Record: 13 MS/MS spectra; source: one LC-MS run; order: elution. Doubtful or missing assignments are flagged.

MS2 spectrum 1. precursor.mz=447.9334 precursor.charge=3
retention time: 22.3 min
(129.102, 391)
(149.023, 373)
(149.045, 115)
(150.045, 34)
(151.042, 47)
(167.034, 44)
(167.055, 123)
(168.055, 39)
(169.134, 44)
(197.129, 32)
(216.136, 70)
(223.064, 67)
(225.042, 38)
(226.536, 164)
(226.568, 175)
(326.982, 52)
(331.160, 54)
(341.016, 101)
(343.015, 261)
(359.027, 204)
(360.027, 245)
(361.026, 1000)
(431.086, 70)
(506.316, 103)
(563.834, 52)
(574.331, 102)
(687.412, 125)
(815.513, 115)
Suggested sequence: SKDPVKINTAIR
Estimated confidence: probable, 90%
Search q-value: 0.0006
Fragment ions: b2 = 216.136 | b3 = 331.160 | y9²⁺ = 506.316 | y10²⁺ = 563.834 | y5 = 574.331 | y6 = 687.412 | y7 = 815.513

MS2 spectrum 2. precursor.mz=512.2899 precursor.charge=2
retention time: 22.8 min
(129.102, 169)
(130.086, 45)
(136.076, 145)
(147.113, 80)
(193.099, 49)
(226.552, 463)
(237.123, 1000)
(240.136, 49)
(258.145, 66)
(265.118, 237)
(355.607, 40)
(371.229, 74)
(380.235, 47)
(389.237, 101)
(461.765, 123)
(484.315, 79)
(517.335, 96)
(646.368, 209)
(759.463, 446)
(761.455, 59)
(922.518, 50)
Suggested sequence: TYIEKIEK
Estimated confidence: confident, 99%
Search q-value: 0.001
Fragment ions: y1-H2O = 129.102 | y1-NH3 = 130.086 | imm(Y) = 136.076 | y1 = 147.113 | a2 = 237.123 | y2-H2O = 258.145 | b2 = 265.118 | y3-H2O = 371.229 | y6²⁺ = 380.235 | y3 = 389.237 | y7²⁺ = 461.765 | int IEKI = 484.315 | y4 = 517.335 | y5 = 646.368 | y6 = 759.463 | y7 = 922.518

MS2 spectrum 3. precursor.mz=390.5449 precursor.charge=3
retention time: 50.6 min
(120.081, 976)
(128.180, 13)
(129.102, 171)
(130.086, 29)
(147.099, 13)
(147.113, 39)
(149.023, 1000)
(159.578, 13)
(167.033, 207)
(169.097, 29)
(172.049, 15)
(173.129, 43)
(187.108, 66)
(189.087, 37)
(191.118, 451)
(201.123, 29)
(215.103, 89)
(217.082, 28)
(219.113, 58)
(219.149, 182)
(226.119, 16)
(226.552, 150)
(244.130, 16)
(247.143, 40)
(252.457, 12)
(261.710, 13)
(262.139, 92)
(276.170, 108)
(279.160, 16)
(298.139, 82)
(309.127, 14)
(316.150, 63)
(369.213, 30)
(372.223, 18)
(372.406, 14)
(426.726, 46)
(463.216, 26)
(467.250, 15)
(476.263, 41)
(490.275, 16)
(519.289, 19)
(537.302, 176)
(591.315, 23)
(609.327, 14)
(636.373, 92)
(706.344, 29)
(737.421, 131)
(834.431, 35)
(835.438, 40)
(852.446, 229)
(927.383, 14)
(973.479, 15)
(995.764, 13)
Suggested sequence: AFVDTVFKDK
Estimated confidence: confident, 99%
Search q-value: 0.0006
Fragment ions: imm(F) = 120.081 | y1-H2O = 129.102 | y1-NH3 = 130.086 | y1 = 147.113 | int TV-CO = 173.129 | y3-NH3²⁺ = 187.108 | int DT-CO = 189.087 | a2 = 191.118 | int TV = 201.123 | int VD = 215.103 | int DT = 217.082 | b2 = 219.113 | int FV-CO = 219.149 | y2-H2O = 244.130 | int FV = 247.143 | y2 = 262.139 | int FK = 276.170 | int VDT-H2O = 298.139 | int VDT = 316.150 | y6²⁺ = 369.213 | y3-H2O = 372.223 | y7²⁺ = 426.726 | int FVDT = 463.216 | y8-H2O²⁺ = 467.250 | y8²⁺ = 476.263 | y4-H2O = 519.289 | y4 = 537.302 | y5 = 636.373 | y6 = 737.421 | y7-H2O = 834.431 | y7 = 852.446

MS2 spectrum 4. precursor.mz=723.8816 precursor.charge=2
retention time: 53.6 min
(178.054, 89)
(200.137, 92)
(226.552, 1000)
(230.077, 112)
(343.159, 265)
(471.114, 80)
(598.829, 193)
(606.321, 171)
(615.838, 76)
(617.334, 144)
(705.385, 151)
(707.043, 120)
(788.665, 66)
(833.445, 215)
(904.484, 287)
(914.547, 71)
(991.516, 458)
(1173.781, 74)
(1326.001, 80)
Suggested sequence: IDNLSAQVGSLSSR
Estimated confidence: probable, 90%
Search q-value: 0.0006
Fragment ions: int DN = 230.077 | b3 = 343.159 | y6 = 606.321 | y7 = 705.385 | y8 = 833.445 | y9 = 904.484 | y10 = 991.516

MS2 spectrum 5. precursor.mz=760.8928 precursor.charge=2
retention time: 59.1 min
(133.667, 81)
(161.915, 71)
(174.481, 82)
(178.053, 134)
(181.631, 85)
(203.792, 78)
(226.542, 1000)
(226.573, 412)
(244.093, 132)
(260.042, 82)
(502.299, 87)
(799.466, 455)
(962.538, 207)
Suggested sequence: LANEMYPTVLNQK
Estimated confidence: probable, 90%
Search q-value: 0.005
Fragment ions: y4 = 502.299 | y7 = 799.466 | y8 = 962.538

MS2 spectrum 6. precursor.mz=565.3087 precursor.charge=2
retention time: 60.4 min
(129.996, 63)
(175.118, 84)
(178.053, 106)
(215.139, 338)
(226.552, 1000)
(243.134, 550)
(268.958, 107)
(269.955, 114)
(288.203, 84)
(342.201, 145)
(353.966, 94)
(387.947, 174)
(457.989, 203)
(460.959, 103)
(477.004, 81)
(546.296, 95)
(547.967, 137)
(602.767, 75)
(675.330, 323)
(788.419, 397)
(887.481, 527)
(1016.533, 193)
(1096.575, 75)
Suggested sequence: ELVAQALEEK
Estimated confidence: possible, 60%
Other candidates: other (possible, 40%)
Fragment ions: a2 = 215.139 | b2 = 243.134 | b3 = 342.201 | y7 = 788.419 | y8 = 887.481

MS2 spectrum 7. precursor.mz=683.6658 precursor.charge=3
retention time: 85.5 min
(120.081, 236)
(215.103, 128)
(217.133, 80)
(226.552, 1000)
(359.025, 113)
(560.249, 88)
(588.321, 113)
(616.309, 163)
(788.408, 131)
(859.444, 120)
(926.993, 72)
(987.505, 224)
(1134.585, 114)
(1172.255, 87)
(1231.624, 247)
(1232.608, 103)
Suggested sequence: VDANGFVDPFGAAAEIYHR
Estimated confidence: probable, 90%
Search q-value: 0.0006
Fragment ions: imm(F) = 120.081 | b2 = 215.103 | y4 = 588.321 | y6 = 788.408 | y7 = 859.444 | y9 = 987.505 | y11 = 1231.624

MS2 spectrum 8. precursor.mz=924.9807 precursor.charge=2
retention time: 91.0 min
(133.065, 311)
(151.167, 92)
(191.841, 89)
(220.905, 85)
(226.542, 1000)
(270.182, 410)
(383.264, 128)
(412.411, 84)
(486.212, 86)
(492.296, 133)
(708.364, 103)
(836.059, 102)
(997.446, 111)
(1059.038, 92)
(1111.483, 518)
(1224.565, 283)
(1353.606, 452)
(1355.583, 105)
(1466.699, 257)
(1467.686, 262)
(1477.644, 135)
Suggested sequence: IGVLLELNC[Carbamidomethyl]ETDFVAR
Estimated confidence: confident, 99%
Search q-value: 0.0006
Fragment ions: b3 = 270.182 | b4 = 383.264 | y4 = 492.296 | y6 = 708.364 | y8 = 997.446 | y9 = 1111.483 | y10 = 1224.565 | y11 = 1353.606 | y12 = 1466.699

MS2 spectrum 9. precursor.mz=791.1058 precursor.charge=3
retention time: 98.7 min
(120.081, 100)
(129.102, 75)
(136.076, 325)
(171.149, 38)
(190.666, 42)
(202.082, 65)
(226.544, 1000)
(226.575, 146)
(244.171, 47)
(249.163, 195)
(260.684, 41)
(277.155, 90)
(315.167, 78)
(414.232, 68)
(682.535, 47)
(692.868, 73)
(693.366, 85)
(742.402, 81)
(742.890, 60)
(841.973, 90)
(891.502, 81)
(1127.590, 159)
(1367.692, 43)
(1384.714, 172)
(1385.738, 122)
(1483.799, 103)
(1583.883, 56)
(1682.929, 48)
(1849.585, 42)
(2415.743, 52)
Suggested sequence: YLSNLVVVVGTVSSVEKFQFR
Estimated confidence: possible, 60%
Other candidates: other (possible, 40%)
Fragment ions: imm(F) = 120.081 | imm(Y) = 136.076 | a2 = 249.163 | b2 = 277.155 | int LSN = 315.167 | y12²⁺ = 692.868 | y12²⁺+i = 693.366 | y13²⁺ = 742.402 | y9 = 1127.590 | y12-NH3 = 1367.692 | y13 = 1483.799

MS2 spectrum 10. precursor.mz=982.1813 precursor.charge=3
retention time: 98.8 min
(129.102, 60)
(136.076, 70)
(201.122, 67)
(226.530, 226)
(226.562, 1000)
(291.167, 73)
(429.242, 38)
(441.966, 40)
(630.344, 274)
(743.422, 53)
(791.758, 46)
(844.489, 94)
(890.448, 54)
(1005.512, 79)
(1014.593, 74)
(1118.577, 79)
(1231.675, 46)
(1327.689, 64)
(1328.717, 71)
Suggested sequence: DIYGWKLEILNSANPDTGITIPEISGK
Estimated confidence: probable, 90%
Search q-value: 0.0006
Fragment ions: y1-H2O = 129.102 | imm(Y) = 136.076 | a2 = 201.122 | y3 = 291.167 | y6 = 630.344 | y7 = 743.422 | y8 = 844.489 | b8 = 1005.512 | y10 = 1014.593 | b9 = 1118.577 | b10 = 1231.675 | y13 = 1327.689

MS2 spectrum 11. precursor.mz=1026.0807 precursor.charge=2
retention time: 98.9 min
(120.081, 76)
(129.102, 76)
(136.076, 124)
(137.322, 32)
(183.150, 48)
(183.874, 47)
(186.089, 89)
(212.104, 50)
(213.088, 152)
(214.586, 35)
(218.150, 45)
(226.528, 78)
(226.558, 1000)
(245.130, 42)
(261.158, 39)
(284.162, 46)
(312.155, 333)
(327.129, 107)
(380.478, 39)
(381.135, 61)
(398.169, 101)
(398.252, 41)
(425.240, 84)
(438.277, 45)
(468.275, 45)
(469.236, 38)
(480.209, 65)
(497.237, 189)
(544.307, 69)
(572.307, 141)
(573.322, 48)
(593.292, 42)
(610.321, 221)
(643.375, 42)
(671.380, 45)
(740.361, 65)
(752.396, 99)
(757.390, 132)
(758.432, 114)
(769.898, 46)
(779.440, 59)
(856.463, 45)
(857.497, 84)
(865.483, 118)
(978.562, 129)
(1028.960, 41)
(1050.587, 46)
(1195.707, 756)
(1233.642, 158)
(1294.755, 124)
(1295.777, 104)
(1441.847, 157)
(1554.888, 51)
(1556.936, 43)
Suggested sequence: ANPDVIFVPAGIVGDAALIAK
Estimated confidence: probable, 90%
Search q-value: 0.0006
Fragment ions: imm(F) = 120.081 | y1-H2O = 129.102 | b2 = 186.089 | y2 = 218.150 | int PDV = 312.155 | int NPD = 327.129 | b4-NH3 = 381.135 | b4 = 398.169 | int PDVI = 425.240 | b5-NH3 = 480.209 | b5 = 497.237 | int PDVIF = 572.307 | b6-NH3 = 593.292 | b6 = 610.321 | int PDVIFV = 671.380 | b7-NH3 = 740.361 | b7 = 757.390 | y8 = 758.432 | b8 = 856.463 | y13 = 1195.707 | y15 = 1441.847

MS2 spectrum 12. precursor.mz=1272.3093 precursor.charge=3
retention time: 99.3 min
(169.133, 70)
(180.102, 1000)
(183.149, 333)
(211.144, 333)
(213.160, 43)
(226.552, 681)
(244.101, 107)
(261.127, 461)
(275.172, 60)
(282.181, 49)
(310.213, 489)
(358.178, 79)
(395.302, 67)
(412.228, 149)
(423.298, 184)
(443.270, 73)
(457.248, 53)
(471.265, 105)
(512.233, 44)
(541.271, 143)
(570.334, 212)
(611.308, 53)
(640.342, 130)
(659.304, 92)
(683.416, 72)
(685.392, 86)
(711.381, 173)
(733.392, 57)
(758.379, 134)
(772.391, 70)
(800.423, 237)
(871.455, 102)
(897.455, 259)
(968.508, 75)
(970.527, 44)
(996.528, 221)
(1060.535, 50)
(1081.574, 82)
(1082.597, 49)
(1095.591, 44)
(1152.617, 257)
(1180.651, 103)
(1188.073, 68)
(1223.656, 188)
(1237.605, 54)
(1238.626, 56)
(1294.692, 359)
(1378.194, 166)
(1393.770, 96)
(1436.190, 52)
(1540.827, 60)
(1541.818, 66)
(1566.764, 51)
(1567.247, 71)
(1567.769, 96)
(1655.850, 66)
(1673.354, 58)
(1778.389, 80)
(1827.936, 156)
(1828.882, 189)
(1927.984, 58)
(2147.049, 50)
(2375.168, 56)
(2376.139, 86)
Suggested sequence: IM[Oxidation]PIVIFDDPALVGGNGYVGDDFVAAGVVWAVEHGAK
Estimated confidence: confident, 99%
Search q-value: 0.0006
Fragment ions: int PI-CO = 183.149 | int PI = 211.144 | int IV = 213.160 | b2 = 261.127 | y3 = 275.172 | int PAL = 282.181 | int PIV = 310.213 | b3 = 358.178 | y4 = 412.228 | int PIVI = 423.298 | a4 = 443.270 | int M[Oxidation]PIV = 457.248 | b4 = 471.265 | y5 = 541.271 | b5 = 570.334 | y6 = 640.342 | b6 = 683.416 | int PIVIFD = 685.392 | y7 = 711.381 | y8 = 897.455 | y9 = 996.528 | b9 = 1060.535 | y10 = 1095.591 | y11 = 1152.617 | y24²⁺ = 1188.073 | y12 = 1223.656 | y25²⁺ = 1237.605 | y13 = 1294.692 | y28²⁺ = 1378.194 | y14 = 1393.770 | y15 = 1540.827 | y15+i = 1541.818 | y31²⁺ = 1566.764 | y16 = 1655.850 | y18 = 1827.936 | y21 = 2147.049 | y24 = 2375.168

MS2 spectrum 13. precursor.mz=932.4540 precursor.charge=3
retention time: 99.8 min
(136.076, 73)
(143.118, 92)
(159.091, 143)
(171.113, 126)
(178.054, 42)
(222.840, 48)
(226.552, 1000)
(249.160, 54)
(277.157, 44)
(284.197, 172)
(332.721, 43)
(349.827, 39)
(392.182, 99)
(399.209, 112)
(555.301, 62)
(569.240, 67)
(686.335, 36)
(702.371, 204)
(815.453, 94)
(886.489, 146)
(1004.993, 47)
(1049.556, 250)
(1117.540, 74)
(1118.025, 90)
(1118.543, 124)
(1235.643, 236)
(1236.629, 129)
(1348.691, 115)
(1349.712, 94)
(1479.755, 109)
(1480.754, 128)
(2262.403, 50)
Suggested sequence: GLLYDPEGGPMWMLWYAIFGVHSR
Estimated confidence: confident, 99%
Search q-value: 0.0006
Fragment ions: imm(Y) = 136.076 | a2 = 143.118 | imm(W) = 159.091 | b2 = 171.113 | int LY-CO = 249.160 | int LY = 277.157 | b3 = 284.197 | int LYD = 392.182 | y3 = 399.209 | y5 = 555.301 | int PEGGPM = 569.240 | y6 = 702.371 | y7 = 815.453 | y8 = 886.489 | y9 = 1049.556 | y19²⁺ = 1117.540 | y10 = 1235.643 | y12 = 1479.755 | y12+i = 1480.754

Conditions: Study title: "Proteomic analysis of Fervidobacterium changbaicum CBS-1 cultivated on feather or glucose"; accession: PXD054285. In terms of species, the sample is from Fervidobacterium changbaicum. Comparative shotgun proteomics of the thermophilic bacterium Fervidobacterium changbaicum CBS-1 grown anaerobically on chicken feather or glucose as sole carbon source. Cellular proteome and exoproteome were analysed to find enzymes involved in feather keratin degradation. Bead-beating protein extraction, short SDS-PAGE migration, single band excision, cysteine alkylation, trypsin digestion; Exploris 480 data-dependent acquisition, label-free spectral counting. Conditions of this sample: strain: CBS-1; genome: CP026721. The enzyme used for digestion was trypsin. Data acquired on Orbitrap Exploris 480.